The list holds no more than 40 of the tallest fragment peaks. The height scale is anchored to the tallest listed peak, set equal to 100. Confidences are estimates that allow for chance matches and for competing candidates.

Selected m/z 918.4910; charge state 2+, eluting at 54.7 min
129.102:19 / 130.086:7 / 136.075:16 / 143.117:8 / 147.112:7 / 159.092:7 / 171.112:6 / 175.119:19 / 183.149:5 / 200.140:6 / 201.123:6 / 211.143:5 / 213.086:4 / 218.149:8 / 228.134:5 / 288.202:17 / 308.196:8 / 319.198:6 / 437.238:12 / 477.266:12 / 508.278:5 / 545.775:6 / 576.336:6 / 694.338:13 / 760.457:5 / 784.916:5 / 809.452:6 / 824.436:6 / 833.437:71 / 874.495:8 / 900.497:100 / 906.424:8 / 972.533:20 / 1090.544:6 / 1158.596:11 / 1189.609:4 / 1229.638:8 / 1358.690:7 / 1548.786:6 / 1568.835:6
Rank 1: GLPPLEAGEPDLAVSATAK, 99%
Modifications: none
Monoisotopic mass: 1834.9676 Da
Precursor error: -0.1 ppm
Matched intensity: 55%
Backbone bonds with an ion: 13 of 18
Protein match: CobW C-terminal domain-containing protein (PHATRDRAFT_42902, B7FPZ0)
Peaks accounted for: 129.102 y1-H2O, 130.086 y1-NH3, 143.117 a2, 147.112 y1, 171.112 b2, 183.149 int. LP-CO, 200.140 y2-H2O, 201.123 y2-NH3, 211.143 int. LP, 213.086 int. PD, 218.149 y2, 308.196 int. LPP, 319.198 y3, 437.238 int. PPLE, 477.266 y5, 508.278 int. PPLEA, 576.336 y6, 760.457 y8, 784.916 y16²⁺, 824.436 y17-H2O²⁺, 833.437 y17²⁺, 972.533 y10, 1158.596 y12, 1189.609 b12, 1229.638 y13, 1358.690 y14

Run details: organism=Phaeodactylum tricornutum. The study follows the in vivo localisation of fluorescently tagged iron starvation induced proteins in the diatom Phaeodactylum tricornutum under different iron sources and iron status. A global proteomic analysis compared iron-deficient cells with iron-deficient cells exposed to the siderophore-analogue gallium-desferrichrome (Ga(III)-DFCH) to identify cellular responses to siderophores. Recorded for this sample: material: cells. Proteins were subjected to digestion with trypsin. Analysis was carried out on Q Exactive Plus.